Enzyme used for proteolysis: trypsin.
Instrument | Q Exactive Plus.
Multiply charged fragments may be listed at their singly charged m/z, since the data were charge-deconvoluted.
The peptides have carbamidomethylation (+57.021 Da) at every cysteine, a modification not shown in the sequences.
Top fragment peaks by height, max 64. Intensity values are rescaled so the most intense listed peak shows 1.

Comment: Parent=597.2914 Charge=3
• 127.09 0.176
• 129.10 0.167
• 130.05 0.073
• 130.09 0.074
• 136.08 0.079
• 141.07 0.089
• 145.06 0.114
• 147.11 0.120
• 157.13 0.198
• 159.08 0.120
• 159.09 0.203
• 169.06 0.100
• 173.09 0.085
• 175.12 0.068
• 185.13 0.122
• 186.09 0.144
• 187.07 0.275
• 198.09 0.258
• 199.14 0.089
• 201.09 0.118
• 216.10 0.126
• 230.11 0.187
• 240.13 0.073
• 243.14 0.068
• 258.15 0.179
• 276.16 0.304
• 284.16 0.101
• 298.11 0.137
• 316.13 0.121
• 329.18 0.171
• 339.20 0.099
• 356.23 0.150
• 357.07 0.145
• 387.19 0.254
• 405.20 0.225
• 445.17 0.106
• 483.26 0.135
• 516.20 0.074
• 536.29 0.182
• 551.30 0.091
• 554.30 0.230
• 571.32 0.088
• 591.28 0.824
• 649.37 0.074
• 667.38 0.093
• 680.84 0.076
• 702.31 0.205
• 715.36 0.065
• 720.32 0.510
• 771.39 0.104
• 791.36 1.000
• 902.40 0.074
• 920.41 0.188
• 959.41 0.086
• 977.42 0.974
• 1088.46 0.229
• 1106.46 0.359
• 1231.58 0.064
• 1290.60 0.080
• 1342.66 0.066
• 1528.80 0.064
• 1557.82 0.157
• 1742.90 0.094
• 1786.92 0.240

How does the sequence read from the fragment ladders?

The 3+ precursor at m/z 597.2914 corresponds to a neutral mass of 1788.852 Da.

y ions in order from the C-terminus, measured from water plus a proton (19.018):
y1 147.11: +128.09 = K
y2 276.16: +129.05 = E
y3 405.20: +129.04 = E
y4 591.28: +186.08 = W
y5 720.32: +129.04 = E
y6 791.36: +71.04 = A
y7 920.41: +129.05 = E
y8 977.42: +57.01 = G
y9 1106.46: +129.04 = E
y11 1290.60: +184.14 = a gap, perhaps A + L/I
Difference between MH+ and the last y ion: 499.26 = a stretch of undetermined residues

From a start of one proton (1.007), the b ions read from the N-terminal end:
b2 145.06: +144.05 = a gap, perhaps G + S
b3 216.10: +71.04 = A
b4 329.18: +113.08 = L/I
b6 571.32: +242.14 = a gap, perhaps E + L/I, or K + N

The complement of y 1290.60 lies 171.09 from b 329.18: K(+43.01)
The complement of y 1290.60 lies 71.05 from b 571.32: A
The complement of y 1106.46 lies 113.09 from b 571.32: L/I

What the steps support is [144.05 Da]ALK(+43.01)ALEGEAEWEEK; they leave the rest open. Each L may be isoleucine.

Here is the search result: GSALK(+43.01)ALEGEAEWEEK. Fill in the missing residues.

144.05: GS, 144.053 by calculation
The peptide's calculated mass is 1788.853 Da.

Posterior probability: 90%
Interpreted peaks: y6 791.36, y8 977.42, y4 591.28, y5 720.32, y9 1106.46, y2 276.16, EG internal 187.07, b3-H2O 198.09, y3-H2O 387.19, b6-NH3 554.30, y9-H2O 1088.46, y3 405.20, y5-H2O 702.31, imm W 159.09, AL-CO internal 157.13, y7 920.41, y2-H2O 258.15, b4 329.18, y1-H2O 129.10, ALK(+43.01) internal 356.23, b5-NH3 483.26, b3 216.10, AL internal 185.13, EW internal 316.13, y1 147.11, SA internal 159.08, EA internal 201.09, b2 145.06, EWE internal 445.17, EG-H2O internal 169.06, b7-NH3 667.38, SA-H2O internal 141.07, b6 571.32, y8-H2O 959.41, EA-CO internal 173.09, y11 1290.60, y1-NH3 130.09, EAEW internal 516.20, y7-H2O 902.40, LE internal 243.14